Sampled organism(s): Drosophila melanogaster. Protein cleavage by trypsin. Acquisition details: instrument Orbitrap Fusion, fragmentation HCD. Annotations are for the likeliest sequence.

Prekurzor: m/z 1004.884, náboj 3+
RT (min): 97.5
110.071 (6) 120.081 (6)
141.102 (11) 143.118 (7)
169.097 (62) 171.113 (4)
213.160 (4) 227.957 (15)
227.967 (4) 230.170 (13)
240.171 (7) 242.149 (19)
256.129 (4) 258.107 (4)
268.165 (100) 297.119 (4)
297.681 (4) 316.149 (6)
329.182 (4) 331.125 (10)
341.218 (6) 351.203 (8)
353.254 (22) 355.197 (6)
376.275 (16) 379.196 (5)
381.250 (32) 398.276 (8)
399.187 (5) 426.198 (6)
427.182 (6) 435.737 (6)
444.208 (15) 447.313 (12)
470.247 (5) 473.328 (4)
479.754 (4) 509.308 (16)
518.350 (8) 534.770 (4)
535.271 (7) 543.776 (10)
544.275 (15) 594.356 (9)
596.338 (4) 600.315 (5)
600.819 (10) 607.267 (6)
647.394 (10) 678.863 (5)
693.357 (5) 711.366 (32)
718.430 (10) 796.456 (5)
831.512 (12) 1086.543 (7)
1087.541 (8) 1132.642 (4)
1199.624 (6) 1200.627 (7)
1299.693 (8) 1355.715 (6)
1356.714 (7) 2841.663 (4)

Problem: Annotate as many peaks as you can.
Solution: 376.275 (y1), 447.313 (y2), 518.350 (y3), 647.394 (y4), 718.430 (y5), 831.512 (y6), 509.308 (y8^2), 1132.642 (y9), 594.356 (b3), 297.681 (b3^2), 435.737 (b5^2), 1086.543 (b7), 543.776 (b7^2), 1199.624 (b8), 600.315 (b8^2), 1355.715 (b10), 351.203 (y5-NH3^2), 470.247 (b6-H2O^2), 534.770 (b7-H2O^2), 110.071 (immonium H), 120.081 (immonium F), 230.170 (cleaved tag), 1087.541 (b7 M+1), 1200.627 (b8 M+1), 1356.714 (b10 M+1)

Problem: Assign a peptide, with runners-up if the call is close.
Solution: [TMT6plex]-HQVFESELVGIQGQVDSVLAEAAK[TMT6plex], secure

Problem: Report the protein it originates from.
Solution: Karst, isoform E (kst, A8JNJ6), residues 3400 to 3423.